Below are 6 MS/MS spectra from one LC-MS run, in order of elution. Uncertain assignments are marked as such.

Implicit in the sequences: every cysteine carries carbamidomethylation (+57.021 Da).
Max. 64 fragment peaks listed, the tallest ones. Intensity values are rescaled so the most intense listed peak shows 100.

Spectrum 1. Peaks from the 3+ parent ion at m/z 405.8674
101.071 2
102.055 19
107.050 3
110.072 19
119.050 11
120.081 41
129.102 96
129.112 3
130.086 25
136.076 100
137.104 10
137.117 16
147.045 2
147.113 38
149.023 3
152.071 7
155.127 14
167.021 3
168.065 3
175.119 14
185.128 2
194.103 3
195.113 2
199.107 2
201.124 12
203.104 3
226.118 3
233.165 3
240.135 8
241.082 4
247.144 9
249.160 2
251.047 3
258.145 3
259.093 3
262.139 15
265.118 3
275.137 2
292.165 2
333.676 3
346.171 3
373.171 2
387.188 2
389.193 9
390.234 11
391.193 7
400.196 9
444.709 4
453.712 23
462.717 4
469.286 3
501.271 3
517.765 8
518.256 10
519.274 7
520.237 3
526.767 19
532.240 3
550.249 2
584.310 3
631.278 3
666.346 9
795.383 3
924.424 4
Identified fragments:
147.113  y1 +K
262.139  y2 +N[+0.9840]
390.234  y3 +K
519.274  y4 +E
666.346  y5 +F
333.676  y5++
795.383  y6 +E
924.424  y7 +E
462.717  y7++
526.767  y8++ +K
292.165  b2 +YK
550.249  b4 +EE
129.102  y1-H2O
130.086  y1-NH3
501.271  y4-H2O
389.193  y6-H2O++
453.712  y7-H2O++
517.765  y8-H2O++
518.256  y8-NH3++
275.137  b2-NH3
532.240  b4-H2O
400.196  prec-NH3+++
240.135  int. KE-H2O
241.082  int. EE-H2O
258.145  int. KE
259.093  int. EE
373.171  int. EKN[+0.9840]
387.188  int. KEE
520.237  int. FEKN[+0.9840]
102.055  imm(E)
120.081  imm(F)
136.076  imm(Y)
Likeliest peptide: YKEEFEKN[+0.9840]K
P(correct): 0.99
Monoisotopic mass: 1214.5819 Da; Cleavages seen: 8 of 8; Protein match: LIM and SH3 domain protein 1 (LASP1, Q14847); Residues: 86-94; Taxon: Homo sapiens

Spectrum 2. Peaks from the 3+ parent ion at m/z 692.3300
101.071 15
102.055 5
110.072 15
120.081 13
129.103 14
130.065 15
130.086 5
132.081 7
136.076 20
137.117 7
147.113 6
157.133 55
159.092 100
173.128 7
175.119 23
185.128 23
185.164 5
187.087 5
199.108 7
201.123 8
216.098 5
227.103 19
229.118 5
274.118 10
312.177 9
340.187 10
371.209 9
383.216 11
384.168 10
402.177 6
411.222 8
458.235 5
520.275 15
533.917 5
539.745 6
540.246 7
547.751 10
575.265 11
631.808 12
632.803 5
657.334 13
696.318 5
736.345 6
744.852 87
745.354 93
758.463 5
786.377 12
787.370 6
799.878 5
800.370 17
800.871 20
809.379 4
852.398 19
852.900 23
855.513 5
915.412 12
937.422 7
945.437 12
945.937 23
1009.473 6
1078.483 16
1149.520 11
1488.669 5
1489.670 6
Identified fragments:
175.119  y1 +R
312.177  y2 +H
383.216  y3 +A
520.275  y4 +H
657.334  y5 +H
786.377  y6 +E
915.412  y7 +E
1078.483  y8 +Y
539.745  y8++
1149.520  y9 +A
575.265  y9++
631.808  y10++ +L
696.318  y11++ +E
744.852  y12++ +P
809.379  y13++ +Q[+0.9840]
852.900  y14++ +S
945.937  y15++ +W
185.128  b2 +AI
371.209  b3 +W
458.235  b4 +S
736.345  y12-NH3++
800.370  y13-H2O++
800.871  y13-NH3++
937.422  y15-NH3++
157.133  a2
199.108  int. Q[+0.9840]P-CO
227.103  int. Q[+0.9840]P
274.118  int. WS
340.187  int. PEL
411.222  int. PELA
102.055  imm(E)
110.072  imm(H)
136.076  imm(Y)
159.092  imm(W)
540.246  y8++ isotope
745.354  y12++ isotope
Likeliest peptide: AIWSQ[+0.9840]PELAYEEHHAHR
P(correct): 0.55
Alternative assignments: AIWSQPELAYEEHHAHR isolated at M+1 0.40
Protein match: Xaa-Arg dipeptidase (PM20D2, Q8IYS1); Residues: 44-60; Taxon: Homo sapiens

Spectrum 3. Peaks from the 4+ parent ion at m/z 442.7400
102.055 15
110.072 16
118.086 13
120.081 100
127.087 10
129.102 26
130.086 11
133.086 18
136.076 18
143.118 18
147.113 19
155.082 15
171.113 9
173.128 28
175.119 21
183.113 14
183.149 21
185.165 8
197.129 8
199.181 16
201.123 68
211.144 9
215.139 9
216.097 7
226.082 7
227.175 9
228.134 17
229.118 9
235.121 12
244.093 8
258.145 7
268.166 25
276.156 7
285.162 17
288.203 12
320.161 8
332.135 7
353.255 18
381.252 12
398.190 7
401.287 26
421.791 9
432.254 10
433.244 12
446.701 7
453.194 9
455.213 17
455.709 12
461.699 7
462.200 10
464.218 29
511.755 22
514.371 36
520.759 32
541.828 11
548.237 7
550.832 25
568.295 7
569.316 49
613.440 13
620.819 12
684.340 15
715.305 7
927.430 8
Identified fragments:
147.113  y1 +K
276.156  y2 +E
432.254  y3 +R
569.316  y4 +H
285.162  y4++
684.340  y5 +N[+0.9840]
927.430  y7 +NE
464.218  y7++
520.759  y8++ +L
620.819  y10++ +SL
171.113  b2 +LG
268.166  b3 +P
381.252  b4 +L
129.102  y1-H2O
130.086  y1-NH3
258.145  y2-H2O
398.190  y6-H2O++
455.213  y7-H2O++
455.709  y7-NH3++
511.755  y8-H2O++
568.295  y9-H2O++
143.118  a2
353.255  a4
127.087  int. GP-CO
155.082  int. GP
173.128  int. SL-CO
183.113  int. SL-H2O
183.149  int. PL-CO
199.181  int. LL-CO
201.123  int. SL
211.144  int. PL
216.097  int. NE-CO
226.082  int. NE-H2O
227.175  int. LL
228.134  int. LN
244.093  int. NE
102.055  imm(E)
110.072  imm(H)
120.081  imm(F)
Likeliest peptide: LGPLFSLLNEN[+0.9840]HREK
P(correct): 0.98
Monoisotopic mass: 1766.9315 Da; Cleavages seen: 11 of 14; Protein match: 26S proteasome non-ATPase regulatory subunit 5 (PSMD5, Q16401); Residues: 46-60; Taxon: Homo sapiens

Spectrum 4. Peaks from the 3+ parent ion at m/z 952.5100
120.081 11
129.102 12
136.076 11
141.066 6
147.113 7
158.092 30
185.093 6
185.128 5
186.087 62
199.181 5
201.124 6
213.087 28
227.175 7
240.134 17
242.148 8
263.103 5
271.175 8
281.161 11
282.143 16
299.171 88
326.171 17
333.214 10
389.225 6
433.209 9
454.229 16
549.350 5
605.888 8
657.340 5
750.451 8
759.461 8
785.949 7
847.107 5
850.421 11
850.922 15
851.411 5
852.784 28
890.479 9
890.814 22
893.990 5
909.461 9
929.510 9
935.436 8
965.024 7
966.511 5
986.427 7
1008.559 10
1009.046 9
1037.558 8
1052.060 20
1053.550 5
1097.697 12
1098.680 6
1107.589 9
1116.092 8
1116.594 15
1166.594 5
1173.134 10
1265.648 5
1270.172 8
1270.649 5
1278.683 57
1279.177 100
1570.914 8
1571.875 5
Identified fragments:
147.113  y1 +K
333.214  y3 +SV
759.461  y7
1097.697  y10 +PLK
549.350  y10++
605.888  y11++ +L
1570.914  y15
785.949  y15++
893.990  y17++ +TD
929.510  y18++ +A
965.024  y19++ +A
1008.559  y20++ +S
1052.060  y21++ +S
1116.092  y22++ +Q
1278.683  y25++ +PDI
852.784  y25+++
890.479  y26+++ +L
186.087  b2 +NA
299.171  b3 +L
129.102  y1-H2O
1107.589  y22-NH3++
1270.172  y25-NH3++
281.161  b3-H2O
282.143  b3-NH3
158.092  a2
271.175  a3
185.093  int. PD-CO
185.128  int. AL
201.124  int. LS
213.087  int. PD
242.148  int. IQ
326.171  int. LPD
454.229  int. PDIQ
890.814  y26+++ isotope
1116.594  y22++ isotope
1279.177  y25++ isotope
Likeliest peptide: NALPDIQSSAATDGTSDLPLKLEALSVK isolated at M+1
P(correct): 0.90
Monoisotopic mass: 2853.4971 Da; Cleavages seen: 14 of 27; Protein match: cAMP-dependent protein kinase inhibitor beta (PKIB, Q9C010); Residues: 28-55; Taxon: Homo sapiens

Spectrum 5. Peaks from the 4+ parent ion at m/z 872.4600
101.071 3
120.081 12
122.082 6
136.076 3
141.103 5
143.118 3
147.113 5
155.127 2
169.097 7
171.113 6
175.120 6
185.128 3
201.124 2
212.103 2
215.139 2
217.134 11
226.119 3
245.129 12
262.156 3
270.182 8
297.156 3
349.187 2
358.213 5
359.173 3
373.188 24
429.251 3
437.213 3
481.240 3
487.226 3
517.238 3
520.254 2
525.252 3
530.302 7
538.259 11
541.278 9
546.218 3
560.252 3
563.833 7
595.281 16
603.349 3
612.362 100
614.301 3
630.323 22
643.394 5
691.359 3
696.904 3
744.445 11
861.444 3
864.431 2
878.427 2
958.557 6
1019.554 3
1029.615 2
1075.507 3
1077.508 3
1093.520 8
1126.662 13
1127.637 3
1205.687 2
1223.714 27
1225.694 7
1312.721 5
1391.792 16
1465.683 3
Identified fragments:
175.120  y1 +R
530.302  y4 +NQL
643.394  y5 +L
744.445  y6 +T
958.557  y8 +TL
1029.615  y9 +A
1126.662  y10 +P
563.833  y10++
1223.714  y11 +P
612.362  y11++
1391.792  y13 +PA
517.238  b5
630.323  b6 +L
1205.687  y11-H2O
603.349  y11-H2O++
245.129  a3
141.103  int. PA-CO
169.097  int. PA
201.124  int. VT
212.103  int. NP
215.139  int. TL
226.119  int. QP
297.156  int. QPA
358.213  int. PFL
359.173  int. NPF
373.188  int. PFQ
437.213  int. PGGGPA
541.278  int. PFQPA
101.071  imm(Q)
120.081  imm(F)
Likeliest peptide: ASNPFLPGGGPATGPSVTNPFQPAPPATLTLNQLR isolated at M+1
P(correct): 0.85
Monoisotopic mass: 3484.8103 Da; Cleavages seen: 11 of 34; Protein match: Epsin-1 (EPN1, Q9Y6I3); Residues: 500-534; Taxon: Homo sapiens

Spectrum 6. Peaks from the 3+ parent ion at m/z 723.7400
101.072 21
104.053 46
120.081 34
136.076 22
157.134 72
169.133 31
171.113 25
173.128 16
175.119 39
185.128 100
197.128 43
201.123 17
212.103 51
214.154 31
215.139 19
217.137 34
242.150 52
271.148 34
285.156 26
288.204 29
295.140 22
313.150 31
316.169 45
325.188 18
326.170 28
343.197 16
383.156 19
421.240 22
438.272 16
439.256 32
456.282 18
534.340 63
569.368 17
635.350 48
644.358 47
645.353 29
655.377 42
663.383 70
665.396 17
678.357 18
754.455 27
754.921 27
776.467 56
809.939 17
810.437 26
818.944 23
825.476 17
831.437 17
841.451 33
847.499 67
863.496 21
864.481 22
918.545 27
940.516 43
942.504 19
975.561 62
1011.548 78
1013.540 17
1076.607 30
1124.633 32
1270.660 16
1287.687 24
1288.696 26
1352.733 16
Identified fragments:
175.119  y1 +R
288.204  y2 +L
534.340  y4 +FV
663.383  y5 +E
776.467  y6 +L
847.499  y7 +A
918.545  y8 +A
975.561  y9 +G
1076.607  y10 +T
644.358  y12++ +PN
242.150  b2 +QL
343.197  b3 +T
456.282  b4 +L
569.368  b5 +L
635.350  y12-H2O++
325.188  b3-H2O
326.170  b3-NH3
438.272  b4-H2O
439.256  b4-NH3
665.396  b7-H2O
863.496  b9-H2O
864.481  b9-NH3
101.072  a1
214.154  a2
157.134  int. AL-CO
171.113  int. LG
185.128  int. AL
197.128  int. LT-H2O
212.103  int. PN
215.139  int. LT
295.140  int. TPN-H2O
313.150  int. TPN
120.081  imm(F)
Likeliest peptide: QLTLLGGPTPNTGAALEFVLR isolated at M+1
P(correct): 0.90
Monoisotopic mass: 2167.2001 Da; Cleavages seen: 14 of 20; Protein match: Collagen alpha-3(VI) chain (COL6A3, P12111); Residues: 1097-1117; Taxon: Homo sapiens

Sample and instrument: Species: Homo sapiens. Sample conditions: material: prostate tissue, formalin-fixed paraffin-embedded; method: Super-SILAC spike-in standard, SAX fractionation, Q Exactive; extract: whole cell protein extract, FASP digest. The protease here was trypsin. Frag. method: HCD.